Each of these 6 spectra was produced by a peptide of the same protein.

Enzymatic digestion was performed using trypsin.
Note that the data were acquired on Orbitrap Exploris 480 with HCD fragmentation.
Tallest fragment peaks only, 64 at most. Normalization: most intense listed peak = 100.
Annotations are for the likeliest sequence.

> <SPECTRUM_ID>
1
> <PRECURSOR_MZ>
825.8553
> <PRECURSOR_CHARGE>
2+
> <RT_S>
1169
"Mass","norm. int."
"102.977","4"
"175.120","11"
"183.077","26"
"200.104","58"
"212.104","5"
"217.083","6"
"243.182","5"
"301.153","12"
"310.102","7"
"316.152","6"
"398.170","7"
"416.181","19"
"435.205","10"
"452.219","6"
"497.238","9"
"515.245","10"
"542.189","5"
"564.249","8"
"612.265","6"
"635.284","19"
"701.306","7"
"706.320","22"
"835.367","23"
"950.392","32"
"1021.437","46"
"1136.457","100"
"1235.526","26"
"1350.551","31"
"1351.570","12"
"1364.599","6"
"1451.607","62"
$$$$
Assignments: 1136.46 is y10, 1451.61 is y13, 200.10 is b2, 1021.44 is y9, 950.39 is y8, 1350.55 is y12, 1235.53 is y11, 183.08 is b2-NH3, 835.37 is y7, 706.32 is y6, 635.28 is y5, 416.18 is b4, 301.15 is b3, 175.12 is y1, 515.25 is b5, 435.21 is y3, 497.24 is b5-H2O, 564.25 is y4, 398.17 is b4-H2O, 701.31 is b7, 316.15 is TDV internal, 612.27 is b6-H2O, 217.08 is TD internal
Possible peptides:
1. AQTDVDADEAAEMER	firm

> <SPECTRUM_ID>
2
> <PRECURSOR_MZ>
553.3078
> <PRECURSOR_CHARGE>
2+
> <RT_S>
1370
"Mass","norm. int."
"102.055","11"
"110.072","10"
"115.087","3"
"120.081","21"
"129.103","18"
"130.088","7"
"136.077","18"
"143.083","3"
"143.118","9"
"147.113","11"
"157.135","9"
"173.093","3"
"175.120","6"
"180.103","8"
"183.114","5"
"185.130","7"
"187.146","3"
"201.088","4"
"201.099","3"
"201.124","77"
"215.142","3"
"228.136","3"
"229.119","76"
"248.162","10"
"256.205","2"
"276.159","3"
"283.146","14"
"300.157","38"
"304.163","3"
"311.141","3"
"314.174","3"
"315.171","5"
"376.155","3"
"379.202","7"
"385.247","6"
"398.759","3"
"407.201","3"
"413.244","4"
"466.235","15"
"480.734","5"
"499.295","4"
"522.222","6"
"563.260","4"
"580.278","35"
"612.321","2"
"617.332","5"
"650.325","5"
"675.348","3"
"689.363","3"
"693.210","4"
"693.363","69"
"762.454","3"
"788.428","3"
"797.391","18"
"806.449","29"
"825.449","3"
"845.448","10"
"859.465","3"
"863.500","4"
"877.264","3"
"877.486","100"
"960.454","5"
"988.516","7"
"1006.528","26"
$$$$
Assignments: 877.49 is y8, 201.12 is a2, 229.12 is b2, 693.36 is y6, 300.16 is b3, 580.28 is y5, 806.45 is y7, 1006.53 is y9, 129.10 is y1-H2O, 466.24 is y4, 102.06 is imm. E, 147.11 is y1, 248.16 is y2, 157.14 is AI-CO internal, 379.20 is y3, 185.13 is AI internal, 130.09 is y1-NH3, 988.52 is y9-H2O, 385.25 is a4, 201.09 is EA internal, 413.24 is b4, 314.17 is EAI internal, 173.09 is EA-CO internal, 228.14 is IN internal, 675.35 is y6-H2O
Possible peptides:
1. VEAIINSMTK	good
Likely also present: FYFKDMEK, charge 2, m/z 554.27; its peaks: 311.14 is b2, 407.20 is y3, 522.22 is y4, 650.33 is y5, 797.39 is y6, 960.45 is y7

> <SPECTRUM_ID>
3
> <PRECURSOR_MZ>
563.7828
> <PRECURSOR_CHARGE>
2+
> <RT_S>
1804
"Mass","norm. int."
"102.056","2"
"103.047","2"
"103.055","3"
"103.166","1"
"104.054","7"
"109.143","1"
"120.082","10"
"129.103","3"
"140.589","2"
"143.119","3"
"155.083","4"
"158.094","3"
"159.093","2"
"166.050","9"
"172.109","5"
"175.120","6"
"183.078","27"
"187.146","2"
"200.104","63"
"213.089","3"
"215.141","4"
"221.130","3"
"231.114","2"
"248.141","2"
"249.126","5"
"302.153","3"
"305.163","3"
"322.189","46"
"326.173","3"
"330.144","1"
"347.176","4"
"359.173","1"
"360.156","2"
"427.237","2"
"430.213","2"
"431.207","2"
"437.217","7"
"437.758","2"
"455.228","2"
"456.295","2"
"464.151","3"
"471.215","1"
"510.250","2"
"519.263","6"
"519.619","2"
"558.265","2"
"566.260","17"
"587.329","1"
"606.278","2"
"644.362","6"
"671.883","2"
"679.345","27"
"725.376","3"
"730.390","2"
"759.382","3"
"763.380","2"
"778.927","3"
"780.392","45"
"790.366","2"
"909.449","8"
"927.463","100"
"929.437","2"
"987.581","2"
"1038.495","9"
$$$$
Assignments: 927.46 is y7, 200.10 is b2, 322.19 is y2, 780.39 is y6, 679.35 is y5, 183.08 is b2-NH3, 566.26 is y4, 120.08 is imm. F, 1038.50 is y8-NH3, 909.45 is y7-H2O, 437.22 is y3, 175.12 is y1, 519.26 is y8-H2O++, 249.13 is FT internal, 172.11 is a2, 347.18 is b3, 215.14 is TL internal, 221.13 is FT-CO internal, 305.16 is y2-NH3, 158.09 is y1-NH3, 231.11 is FT-H2O internal, 455.23 is y7-H2O++, 430.21 is b4-H2O, 102.06 is imm. E, 187.15 is TL-CO internal, 330.14 is b3-NH3
Possible peptides:
1. AQFTLEDFR	firm

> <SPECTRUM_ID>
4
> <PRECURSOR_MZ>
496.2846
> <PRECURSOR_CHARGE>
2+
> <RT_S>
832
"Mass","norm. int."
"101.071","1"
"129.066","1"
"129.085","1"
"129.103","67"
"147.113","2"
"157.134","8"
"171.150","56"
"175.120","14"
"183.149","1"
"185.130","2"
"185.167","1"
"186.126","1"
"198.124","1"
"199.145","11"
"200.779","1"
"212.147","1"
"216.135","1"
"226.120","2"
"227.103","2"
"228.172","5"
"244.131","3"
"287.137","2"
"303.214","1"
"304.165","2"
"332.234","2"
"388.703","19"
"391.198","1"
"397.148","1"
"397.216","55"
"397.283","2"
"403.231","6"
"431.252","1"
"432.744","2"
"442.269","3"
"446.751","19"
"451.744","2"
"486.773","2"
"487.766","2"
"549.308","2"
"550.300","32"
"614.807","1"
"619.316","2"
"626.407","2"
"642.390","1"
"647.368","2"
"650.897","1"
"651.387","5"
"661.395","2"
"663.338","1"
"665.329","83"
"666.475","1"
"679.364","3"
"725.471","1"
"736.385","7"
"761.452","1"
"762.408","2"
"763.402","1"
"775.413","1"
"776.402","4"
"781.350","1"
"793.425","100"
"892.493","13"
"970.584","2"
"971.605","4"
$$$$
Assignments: 793.43 is y6, 665.33 is y5, 171.15 is a2, 397.22 is y6++, 550.30 is y4, 446.75 is y7++, 388.70 is y6-NH3++, 175.12 is y1, 892.49 is y7, 199.15 is b2, 403.23 is y3, 228.17 is VK internal, 776.40 is y6-NH3, 442.27 is b4, 244.13 is KD internal, 304.17 is y2, 287.14 is y2-NH3, 487.77 is prec-NH3++, 216.14 is KD-CO internal, 775.41 is y6-H2O, 391.20 is KDF internal
Possible peptides:
1. VVKDFVER	firm

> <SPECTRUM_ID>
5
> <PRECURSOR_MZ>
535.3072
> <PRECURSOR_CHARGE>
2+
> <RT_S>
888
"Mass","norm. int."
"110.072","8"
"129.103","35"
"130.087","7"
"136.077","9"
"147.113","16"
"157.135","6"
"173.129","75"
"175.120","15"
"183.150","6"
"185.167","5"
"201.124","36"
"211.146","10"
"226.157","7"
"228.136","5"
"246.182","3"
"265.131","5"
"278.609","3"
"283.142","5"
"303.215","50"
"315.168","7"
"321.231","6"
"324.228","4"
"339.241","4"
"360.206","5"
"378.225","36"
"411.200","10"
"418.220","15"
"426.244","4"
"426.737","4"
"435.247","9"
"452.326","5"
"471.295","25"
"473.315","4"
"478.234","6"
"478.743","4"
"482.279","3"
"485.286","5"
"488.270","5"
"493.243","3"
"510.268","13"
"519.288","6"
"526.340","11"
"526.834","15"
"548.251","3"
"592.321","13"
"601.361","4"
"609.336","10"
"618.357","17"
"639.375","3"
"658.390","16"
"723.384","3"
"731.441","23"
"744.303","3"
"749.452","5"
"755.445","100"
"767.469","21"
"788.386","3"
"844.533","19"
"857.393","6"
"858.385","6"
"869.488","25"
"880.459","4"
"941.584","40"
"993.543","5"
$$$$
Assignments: 755.45 is y7, 173.13 is a2, 378.23 is y7++, 201.12 is b2, 129.10 is y1-H2O, 869.49 is y8, 147.11 is y1, 658.39 is y6, 510.27 is PGQQV internal, 609.34 is PGQQVV internal, 411.20 is PGQQ internal, 435.25 is y8++, 130.09 is y1-NH3, 315.17 is b3, 228.14 is LN internal, 283.14 is PGQ internal, 426.74 is y8-NH3++, 473.32 is y4, 246.18 is y2
Possible peptides:
1. SLNPGQQVVK	firm

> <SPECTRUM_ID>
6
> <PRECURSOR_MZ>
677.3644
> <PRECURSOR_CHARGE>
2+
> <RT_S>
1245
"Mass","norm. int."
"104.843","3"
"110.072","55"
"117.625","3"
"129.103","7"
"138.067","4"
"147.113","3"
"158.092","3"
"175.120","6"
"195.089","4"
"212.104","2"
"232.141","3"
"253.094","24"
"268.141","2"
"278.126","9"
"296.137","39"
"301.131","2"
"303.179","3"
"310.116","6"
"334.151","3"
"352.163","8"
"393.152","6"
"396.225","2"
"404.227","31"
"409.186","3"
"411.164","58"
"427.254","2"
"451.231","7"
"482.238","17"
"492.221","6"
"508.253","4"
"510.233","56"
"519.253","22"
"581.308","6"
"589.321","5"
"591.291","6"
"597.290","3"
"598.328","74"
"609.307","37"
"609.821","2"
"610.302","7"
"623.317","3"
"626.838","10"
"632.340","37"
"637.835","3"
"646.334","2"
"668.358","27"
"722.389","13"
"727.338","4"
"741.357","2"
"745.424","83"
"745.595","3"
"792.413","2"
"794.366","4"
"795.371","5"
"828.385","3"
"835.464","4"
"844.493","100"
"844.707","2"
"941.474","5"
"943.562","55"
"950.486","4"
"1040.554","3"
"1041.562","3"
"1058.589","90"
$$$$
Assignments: 844.49 is y8, 1058.59 is y10, 745.42 is y7, 598.33 is y11++, 411.16 is b4, 510.23 is b5, 943.56 is y9, 110.07 is imm. H, 296.14 is b3, 632.34 is y6, 609.31 is b6, 404.23 is y4, 668.36 is prec-H2O++, 253.09 is HD internal, 519.25 is y5, 482.24 is a5, 722.39 is b7, 626.84 is y12++, 278.13 is b3-H2O, 352.16 is HDV internal, 451.23 is HDVV internal, 310.12 is GHD internal, 175.12 is y1, 393.15 is b4-H2O, 581.31 is a6, 591.29 is b6-H2O, 492.22 is b5-H2O, 589.32 is y11-H2O++, 835.46 is b8, 195.09 is GH internal, 1041.56 is y10-NH3, 232.14 is y2, 409.19 is GHDV internal, 303.18 is y3, 158.09 is y1-NH3, 427.25 is DVVL internal, 268.14 is a3
Possible peptides:
1. TGHDVVLLDTAGR	firm

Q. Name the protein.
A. Signal recognition particle protein (ffh, A0A4P6HYX9, Solidesulfovibrio carbinolicus).

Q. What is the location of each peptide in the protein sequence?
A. VVKDFVER (47-54), SLNPGQQVVK (67-76), TGHDVVLLDTAGR (181-193), AQTDVDADEAAEMER (306-320), AQFTLEDFR (325-333), VEAIINSMTK (375-384).

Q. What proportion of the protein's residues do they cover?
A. 65 out of 508 residues (13%).